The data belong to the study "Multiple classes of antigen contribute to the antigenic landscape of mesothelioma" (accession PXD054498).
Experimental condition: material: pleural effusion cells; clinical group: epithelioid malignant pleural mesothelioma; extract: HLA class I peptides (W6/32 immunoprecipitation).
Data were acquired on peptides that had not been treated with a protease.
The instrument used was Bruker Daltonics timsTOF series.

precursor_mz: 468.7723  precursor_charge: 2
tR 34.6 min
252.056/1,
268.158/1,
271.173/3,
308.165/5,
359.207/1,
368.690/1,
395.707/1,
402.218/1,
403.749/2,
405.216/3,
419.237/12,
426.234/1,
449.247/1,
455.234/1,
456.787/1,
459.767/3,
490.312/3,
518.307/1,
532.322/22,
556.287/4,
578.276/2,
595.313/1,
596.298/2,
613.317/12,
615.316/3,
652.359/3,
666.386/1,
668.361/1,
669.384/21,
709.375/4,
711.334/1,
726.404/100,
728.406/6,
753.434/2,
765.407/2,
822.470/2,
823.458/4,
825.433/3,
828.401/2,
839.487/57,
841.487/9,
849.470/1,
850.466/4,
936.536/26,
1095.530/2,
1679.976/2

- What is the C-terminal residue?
  Leucine or isoleucine, symbol L/I.

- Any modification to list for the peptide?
  No, nothing to report.

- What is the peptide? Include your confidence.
    PLGHIMRL (high)

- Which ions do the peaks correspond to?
  268.158 = b3, 271.173 = y2-NH3, 308.165 = internal LGH, 402.218 = y3-NH3, 405.216 = b4, 419.237 = y3, 459.767 = precursor-H2O 2+, 490.312 = a5, 518.307 = b5, 532.322 = y4, 652.359 = y5-NH3, 669.384 = y5, 709.375 = y6-NH3, 726.404 = y6, 822.470 = y7-NH3, 839.487 = y7, 936.536 = precursor

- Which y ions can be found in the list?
  y3, y4, y5, y6 and y7.

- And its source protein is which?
  Prolyl hydroxylase EGLN3 (EGLN3, Q9H6Z9), residues 2 to 9.

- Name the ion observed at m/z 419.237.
  Ion y3 is the peak at m/z 419.237: the last 3 residues (MRL), charge 1+.